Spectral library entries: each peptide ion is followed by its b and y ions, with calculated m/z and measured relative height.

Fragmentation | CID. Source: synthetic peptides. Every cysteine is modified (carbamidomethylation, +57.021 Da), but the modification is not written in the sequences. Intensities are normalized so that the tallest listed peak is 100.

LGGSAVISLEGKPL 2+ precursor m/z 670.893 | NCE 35
peak 229.155 39 [y2+]
peak 315.166 1 [b4+]
peak 357.250 3 [y3+]
peak 372.219 2 [y7++]
peak 386.203 3 [b5+]
peak 414.271 9 [y4+]
peak 485.272 9 [b6+]
peak 543.314 9 [y5+]
peak 556.819 3 [b12++]
peak 557.329 4 [y11++]
peak 598.356 12 [b7+]
peak 605.346 3 [b13++]
peak 614.351 1 [y13++]
peak 656.398 6 [y6+]
peak 685.388 2 [b8+]
peak 743.430 24 [y7+]
peak 798.472 5 [b9+]
peak 856.514 27 [y8+]
peak 927.515 11 [b10+]
peak 955.582 10 [y9+]
peak 984.536 6 [b11+]
peak 1026.619 3 [y10+]
peak 1112.631 100 [b12+]
peak 1113.651 55 [y11+]

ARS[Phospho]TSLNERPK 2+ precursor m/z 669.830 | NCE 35
peak 228.146 12 [b2+]
peak 244.166 8 [y2+]
peak 322.180 3 [y5++]
peak 395.144 3 [b3+]
peak 400.267 28 [y3+]
peak 470.200 2 [b8++]
peak 472.762 2 [y8++]
peak 496.192 2 [b4+]
peak 529.309 5 [y4+]
peak 548.251 61 [b9++]
peak 596.777 17 [b10++]
peak 634.311 11 [y10++]
peak 643.352 100 [y5+]
peak 696.308 7 [b6+]
peak 756.436 13 [y6+]
peak 810.351 6 [b7+]
peak 843.468 27 [y7+]
peak 939.393 37 [b8+]
peak 944.516 14 [y8+]
peak 1095.494 26 [b9+]
peak 1111.514 13 [y9+]

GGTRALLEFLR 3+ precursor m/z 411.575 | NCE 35
peak 175.119 15 [y1+]
peak 218.139 6 [y3++]
peak 278.664 17 [b6++]
peak 282.661 17 [y4++]
peak 288.203 13 [y2+]
peak 335.206 61 [b7++]
peak 339.203 40 [y5++]
peak 372.199 14 [b4+]
peak 395.745 4 [y6++]
peak 399.727 100 [b8++]
peak 431.263 2 [y7++]
peak 435.271 63 [y3+]
peak 443.236 1 [b5+]
peak 473.261 13 [b9++]
peak 509.314 1 [y8++]
peak 529.803 5 [b10++]
peak 556.320 25 [b6+]
peak 559.838 11 [y9++]
peak 564.314 81 [y4+]
peak 588.348 2 [y10++]
peak 669.404 16 [b7+]
peak 677.398 18 [y5+]
peak 798.447 3 [b8+]

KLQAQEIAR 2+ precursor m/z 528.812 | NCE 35
peak 242.186 2 [b2+]
peak 246.156 24 [y2+]
peak 349.695 37 [b6++]
peak 359.240 11 [y3+]
peak 370.245 1 [b3+]
peak 406.237 15 [b7++]
peak 408.222 1 [y7++]
peak 441.282 3 [b4+]
peak 464.764 3 [y8++]
peak 616.341 6 [y5+]
peak 687.378 7 [y6+]
peak 698.383 72 [b6+]
peak 811.467 100 [b7+]
peak 815.437 1 [y7+]
peak 882.504 8 [b8+]
peak 928.521 21 [y8+]

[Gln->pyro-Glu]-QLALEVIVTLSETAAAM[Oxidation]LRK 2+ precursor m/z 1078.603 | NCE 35
peak 409.245 18 [b4+]
peak 416.298 4 [y3+]
peak 538.287 79 [b5+]
peak 563.333 11 [y4+]
peak 603.829 2 [y11++]
peak 634.370 16 [y5+]
peak 637.356 100 [b6+]
peak 654.353 4 [y12++]
peak 703.887 2 [y13++]
peak 705.408 16 [y6+]
peak 750.440 61 [b7+]
peak 760.429 6 [y14++]
peak 776.445 10 [y7+]
peak 809.963 13 [y15++]
peak 849.508 29 [b8+]
peak 874.485 4 [y16++]
peak 877.492 37 [y8+]
peak 931.027 4 [y17++]
peak 950.556 18 [b9+]
peak 966.545 15 [y18++]
peak 1005.551 4 [b19++]
peak 1006.535 25 [y9+]
peak 1023.087 19 [y19++]
peak 1063.640 5 [b10+]
peak 1093.567 53 [y10+]
peak 1150.672 6 [b11+]
peak 1206.651 30 [y11+]
peak 1279.714 2 [b12+]
peak 1307.699 84 [y12+]
peak 1380.762 2 [b13+]
peak 1406.767 47 [y13+]
peak 1519.851 27 [y14+]
peak 1522.836 4 [b15+]
peak 1593.873 1 [b16+]
peak 1618.920 7 [y15+]
peak 1747.962 2 [y16+]

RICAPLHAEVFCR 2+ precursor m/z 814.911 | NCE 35
peak 335.150 8 [y2+]
peak 424.732 27 [b7++]
peak 430.223 8 [b3+]
peak 459.716 4 [y7++]
peak 460.250 19 [b8++]
peak 482.218 8 [y3+]
peak 501.260 15 [b4+]
peak 516.258 15 [y8++]
peak 524.771 73 [b9++]
peak 564.785 12 [y9++]
peak 574.306 50 [b10++]
peak 581.286 100 [y4+]
peak 600.303 4 [y10++]
peak 647.840 15 [b11++]
peak 680.318 8 [y11++]
peak 710.329 19 [y5+]
peak 711.397 46 [b6+]
peak 727.855 19 [b12++]
peak 736.860 19 [y12++]
peak 781.366 27 [y6+]
peak 848.456 31 [b7+]
peak 918.425 23 [y7+]
peak 919.493 31 [b8+]
peak 1031.509 19 [y8+]
peak 1048.536 92 [b9+]
peak 1128.562 50 [y9+]
peak 1147.604 27 [b10+]
peak 1199.599 19 [y10+]
peak 1294.672 15 [b11+]
peak 1359.630 19 [y11+]
peak 1454.703 8 [b12+]
peak 1472.714 35 [y12+]

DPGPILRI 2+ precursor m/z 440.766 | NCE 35
peak 213.087 26 [b2+]
peak 257.689 3 [y4++]
peak 270.108 25 [b3+]
peak 288.203 13 [y2+]
peak 306.216 21 [y5++]
peak 334.726 100 [y6++]
peak 367.161 3 [b4+]
peak 375.219 19 [b7++]
peak 383.253 60 [y7++]
peak 401.287 36 [y3+]
peak 480.245 7 [b5+]
peak 514.371 26 [y4+]
peak 593.329 6 [b6+]
peak 611.424 66 [y5+]
peak 668.445 50 [y6+]
peak 749.430 2 [b7+]

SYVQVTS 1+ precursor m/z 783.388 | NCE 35
peak 251.103 3 [b2+]
peak 350.171 9 [b3+]
peak 434.225 9 [y4+]
peak 478.230 17 [b4+]
peak 533.293 6 [y5+]
peak 577.298 100 [b5+]
peak 678.346 74 [b6+]

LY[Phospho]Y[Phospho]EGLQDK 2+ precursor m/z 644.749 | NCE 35
peak 262.140 17 [y2+]
peak 345.177 2 [y6++]
peak 357.121 50 [b2+]
peak 390.198 15 [y3+]
peak 503.282 14 [y4+]
peak 560.304 63 [y5+]
peak 588.207 38 [y8++]
peak 600.151 83 [b3+]
peak 689.346 25 [y6+]
peak 729.193 19 [b4+]
peak 786.215 13 [b5+]
peak 899.299 17 [b6+]
peak 932.376 100 [y7+]
peak 1027.357 11 [b7+]
peak 1142.384 27 [b8+]
peak 1175.406 26 [y8+]

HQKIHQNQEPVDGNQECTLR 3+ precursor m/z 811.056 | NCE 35
peak 266.125 7 [b2+]
peak 275.144 2 [y4++]
peak 386.714 7 [b6++]
peak 389.251 7 [y3+]
peak 394.220 6 [b3+]
peak 443.736 2 [b7++]
peak 460.716 4 [y7++]
peak 489.227 17 [y8++]
peak 507.304 13 [b4+]
peak 546.741 13 [y9++]
peak 549.281 17 [y4+]
peak 572.286 72 [b9++]
peak 596.275 4 [y10++]
peak 620.813 9 [b10++]
peak 644.363 56 [b5+]
peak 670.347 44 [b11++]
peak 678.324 17 [y5+]
peak 727.860 81 [b12++]
peak 756.371 9 [b13++]
peak 772.421 28 [b6+]
peak 773.352 13 [y13++]
peak 830.373 4 [y14++]
peak 877.422 11 [b15++]
peak 886.464 9 [b7+]
peak 894.402 6 [y15++]
peak 920.425 7 [y7+]
peak 941.943 9 [b16++]
peak 962.932 17 [y16++]
peak 977.447 81 [y8+]
peak 1014.523 2 [b8+]
peak 1019.474 6 [y17++]
peak 1072.482 6 [b18++]
peak 1083.521 35 [y18++]
peak 1092.474 50 [y9+]
peak 1129.024 4 [b19++]
peak 1143.565 39 [b9+]
peak 1147.551 4 [y19++]
peak 1191.542 7 [y10+]
peak 1288.595 100 [y11+]
peak 1417.638 9 [y12+]
peak 1511.735 2 [b13+]

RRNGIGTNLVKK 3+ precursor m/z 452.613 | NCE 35
peak 147.113 7 [y1+]
peak 157.108 2 [b2++]
peak 275.208 5 [y2+]
peak 313.210 2 [b2+]
peak 374.276 5 [y3+]
peak 380.240 1 [y7++]
peak 427.252 4 [b3+]
peak 435.239 20 [b8++]
peak 436.782 3 [y8++]
peak 484.274 6 [b4+]
peak 487.360 2 [y4+]
peak 491.781 24 [b9++]
peak 541.315 49 [b10++]
peak 597.358 4 [b5+]
peak 601.403 14 [y5+]
peak 605.362 100 [b11++]
peak 755.427 1 [b7+]